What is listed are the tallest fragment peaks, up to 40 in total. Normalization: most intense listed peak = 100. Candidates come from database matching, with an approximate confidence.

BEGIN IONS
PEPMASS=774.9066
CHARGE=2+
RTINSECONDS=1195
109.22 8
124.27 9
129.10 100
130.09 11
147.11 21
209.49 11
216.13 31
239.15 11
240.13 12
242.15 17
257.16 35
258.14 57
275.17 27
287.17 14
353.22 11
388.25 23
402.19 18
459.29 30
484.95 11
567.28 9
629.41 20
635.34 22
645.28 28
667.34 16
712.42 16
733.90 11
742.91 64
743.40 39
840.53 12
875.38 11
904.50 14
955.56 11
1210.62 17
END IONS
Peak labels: 147.11 (y_1 +K); 275.17 (y_2 +Q); 388.25 (y_3 +L); 459.29 (y_4 +A); 629.41 (y_6 +GI); 667.34 (y_12^2+); 216.13 (b_2 +SK); 287.17 (b_3 +A); 402.19 (b_4 +D); 645.28 (b_6 +QD); 129.10 (y_1-H2O); 130.09 (y_1-NH3); 257.16 (y_2-H2O); 258.14 (y_2-NH3); 840.53 (y_8-CH4SO); 635.34 (y_12-CH4SO^2+); 242.15 (int(GIA))
Candidates:
* SKADQDKM[Oxidation]GIALQK	99%
Molecular formula: C64H113N19O23S
Precursor error: +0.6 ppm
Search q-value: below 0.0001
Protein match: Elongation factor G (fusA, Q04MH7)
Measured neutral mass: 1547.799 Da

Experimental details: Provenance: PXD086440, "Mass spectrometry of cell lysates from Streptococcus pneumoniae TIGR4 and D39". The study's record names Streptococcus pneumoniae TIGR4 and Streptococcus pneumoniae D39. The sample: strain: D39; genotype: wild type; material: cell lysate; extract: size-exclusion fractions 4-5, >10 kDa, SDS-PAGE band. Digested with trypsin. The mass spectrometer used for acquisition was Q Exactive HF.